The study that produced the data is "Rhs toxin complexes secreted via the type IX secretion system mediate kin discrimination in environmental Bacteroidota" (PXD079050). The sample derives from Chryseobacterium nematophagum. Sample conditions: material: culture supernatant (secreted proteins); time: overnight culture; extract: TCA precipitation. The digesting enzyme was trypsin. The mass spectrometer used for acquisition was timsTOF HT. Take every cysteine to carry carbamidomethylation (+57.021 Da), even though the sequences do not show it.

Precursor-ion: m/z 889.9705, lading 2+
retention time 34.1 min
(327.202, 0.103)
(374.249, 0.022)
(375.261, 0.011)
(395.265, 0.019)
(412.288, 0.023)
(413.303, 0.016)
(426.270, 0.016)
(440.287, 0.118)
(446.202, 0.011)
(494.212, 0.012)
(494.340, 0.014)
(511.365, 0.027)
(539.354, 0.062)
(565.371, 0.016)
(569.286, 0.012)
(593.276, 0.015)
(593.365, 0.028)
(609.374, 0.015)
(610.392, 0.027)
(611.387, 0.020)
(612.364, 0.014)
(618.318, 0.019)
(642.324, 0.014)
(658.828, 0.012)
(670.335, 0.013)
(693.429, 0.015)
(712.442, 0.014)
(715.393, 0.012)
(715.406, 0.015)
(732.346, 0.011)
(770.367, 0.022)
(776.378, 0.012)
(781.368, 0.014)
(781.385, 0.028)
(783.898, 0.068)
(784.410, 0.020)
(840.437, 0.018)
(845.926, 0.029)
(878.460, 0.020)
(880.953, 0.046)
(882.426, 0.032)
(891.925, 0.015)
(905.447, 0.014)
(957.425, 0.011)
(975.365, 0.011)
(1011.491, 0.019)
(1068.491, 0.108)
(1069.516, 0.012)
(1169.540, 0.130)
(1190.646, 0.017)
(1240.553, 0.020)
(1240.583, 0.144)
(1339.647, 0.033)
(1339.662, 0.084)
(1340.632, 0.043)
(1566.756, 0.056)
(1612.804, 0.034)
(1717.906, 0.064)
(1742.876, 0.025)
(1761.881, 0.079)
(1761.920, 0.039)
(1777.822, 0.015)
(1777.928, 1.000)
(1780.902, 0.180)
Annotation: 374.249 -> y3 +ARK | 618.318 -> y5 +ED | 781.385 -> y6 +Y | 882.426 -> y7 +T | 1011.491 -> y8 +E | 1068.491 -> y9 +G | 1169.540 -> y10 +T | 1240.583 -> y11 +A | 1339.647 -> y12 +V | 670.335 -> y12^2 | 1566.756 -> y14 +NI | 783.898 -> y14^2 | 840.437 -> y15^2 +L | 327.202 -> b3 +VLN | 440.287 -> b4 +I | 539.354 -> b5 +V | 610.392 -> b6 +A | 593.365 -> b6-NH3 | 693.429 -> b7-H2O | 412.288 -> a4 | 880.953 -> p-H2O^2
Peptide matches:
1) VLNIVATGETYEDARK - 99%
Modified residues: none
Matched intensity: 35%
Bonds covered: 12 of 15
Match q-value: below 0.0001
Measured neutral mass: 1777.926 Da
Order taken from the database: E12-D13, A14-K16